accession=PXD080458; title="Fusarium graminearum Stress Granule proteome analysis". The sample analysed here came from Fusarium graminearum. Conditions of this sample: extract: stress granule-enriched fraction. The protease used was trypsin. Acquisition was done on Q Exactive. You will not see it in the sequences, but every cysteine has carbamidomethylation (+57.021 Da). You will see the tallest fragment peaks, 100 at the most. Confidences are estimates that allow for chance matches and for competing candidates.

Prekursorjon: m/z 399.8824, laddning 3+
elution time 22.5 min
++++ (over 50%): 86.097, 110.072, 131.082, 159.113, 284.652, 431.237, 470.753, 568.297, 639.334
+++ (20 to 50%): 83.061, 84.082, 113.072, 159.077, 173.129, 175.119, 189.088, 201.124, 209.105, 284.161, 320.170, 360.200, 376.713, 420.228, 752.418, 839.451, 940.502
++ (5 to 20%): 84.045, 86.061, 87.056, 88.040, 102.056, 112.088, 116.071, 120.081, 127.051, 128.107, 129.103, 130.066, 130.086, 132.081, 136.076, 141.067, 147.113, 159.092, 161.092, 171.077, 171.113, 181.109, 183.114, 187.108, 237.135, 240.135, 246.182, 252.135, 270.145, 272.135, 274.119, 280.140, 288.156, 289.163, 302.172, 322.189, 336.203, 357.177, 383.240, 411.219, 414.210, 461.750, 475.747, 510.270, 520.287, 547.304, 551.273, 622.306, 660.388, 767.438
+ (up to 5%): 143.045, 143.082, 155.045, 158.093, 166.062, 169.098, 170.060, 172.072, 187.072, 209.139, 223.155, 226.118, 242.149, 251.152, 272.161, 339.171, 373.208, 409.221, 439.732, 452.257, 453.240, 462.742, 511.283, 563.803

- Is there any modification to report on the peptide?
  No, nothing to report.

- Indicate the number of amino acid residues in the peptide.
  It has 12 residues.

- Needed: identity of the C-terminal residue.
  Arginine, written R.

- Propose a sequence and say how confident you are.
  1. ASVTSLAHAANR	0.99

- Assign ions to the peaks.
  [(86.097, "imm L/I"), (87.056, "imm N"), (110.072, "imm H"), (112.088, "imm R-NH3"), (131.082, "a2"), (141.067, "b2-H2O"), (143.082, "int AA"), (158.093, "y1-NH3"), (159.077, "b2"), (159.113, "int SV-CO"), (161.092, "int TS-CO"), (169.098, "int SV-H2O"), (171.077, "int TS-H2O"), (173.129, "int VT-CO"), (175.119, "y1"), (181.109, "int AH-CO"), (183.114, "int VT-H2O"), (187.108, "int SV"), (189.088, "int TS"), (201.124, "int VT"), (209.105, "int AH"), (240.135, "b3-H2O"), (270.145, "int SVT-H2O"), (272.135, "y2-NH3"), (272.161, "int SLA"), (280.140, "int AHA"), (284.161, "int TSL-H2O"), (284.652, "y5(2+)"), (288.156, "int SVT"), (289.163, "y2"), (302.172, "int TSL"), (320.170, "y6(2+)"), (322.189, "int LAH"), (360.200, "y3"), (373.208, "int TSLA"), (376.713, "y7(2+)"), (409.221, "int SLAH"), (411.219, "y8-H2O(2+)"), (414.210, "y4-NH3"), (420.228, "y8(2+)"), (431.237, "y4"), (461.750, "y9-H2O(2+)"), (470.753, "y9(2+)"), (511.283, "y10-H2O(2+)"), (520.287, "y10(2+)"), (551.273, "y5-NH3"), (563.803, "y11(2+)"), (568.297, "y5"), (622.306, "y6-NH3"), (639.334, "y6"), (752.418, "y7"), (839.451, "y8"), (940.502, "y9")]

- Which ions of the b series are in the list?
  b2.